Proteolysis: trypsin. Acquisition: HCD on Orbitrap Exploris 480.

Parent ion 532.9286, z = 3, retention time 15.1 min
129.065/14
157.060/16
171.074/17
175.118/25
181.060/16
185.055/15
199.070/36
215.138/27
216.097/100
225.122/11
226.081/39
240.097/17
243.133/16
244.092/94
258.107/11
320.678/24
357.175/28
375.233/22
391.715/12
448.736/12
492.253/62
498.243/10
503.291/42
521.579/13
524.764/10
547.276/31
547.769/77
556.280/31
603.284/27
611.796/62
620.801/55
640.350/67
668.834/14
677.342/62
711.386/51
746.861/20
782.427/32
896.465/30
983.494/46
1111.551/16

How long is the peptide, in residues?
Number of residues: 14.

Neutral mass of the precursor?
Using (m/z − 1.00728) × 3, the mass is 1595.764 Da.

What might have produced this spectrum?
NELEQSNAAHQSLR (99%)

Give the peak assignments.
y1+ (175.118), y3+ (375.233), y4+ (503.291), y5+ (640.350), y5++ (320.678), y6+ (711.386), y7+ (782.427), y7++ (391.715), y8+ (896.465), y8++ (448.736), y9+ (983.494), y9++ (492.253), y10+ (1111.551), y10++ (556.280), y11++ (620.801), y12++ (677.342), b2+ (244.092), b3+ (357.175), y10-H2O++ (547.276), y10-NH3++ (547.769), y11-H2O++ (611.796), y12-NH3++ (668.834), b2-H2O+ (226.081), a2+ (216.097), EL-CO internal (215.138), EL-H2O internal (225.122), EQ-H2O internal (240.097), EL internal (243.133), EQ internal (258.107)

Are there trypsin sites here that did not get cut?
Missed sites: 0.

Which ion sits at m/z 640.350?
The ion observed at m/z 640.350 is y5+. It represents the last 5 residues (HQSLR), charge 1+.

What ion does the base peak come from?
m/z 216.097 is identified as a2+, representing the first 2 residues (NE), charge 1+, minus CO.

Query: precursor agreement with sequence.
The calculated m/z comes out at 532.9290, for an error of -0.8 ppm.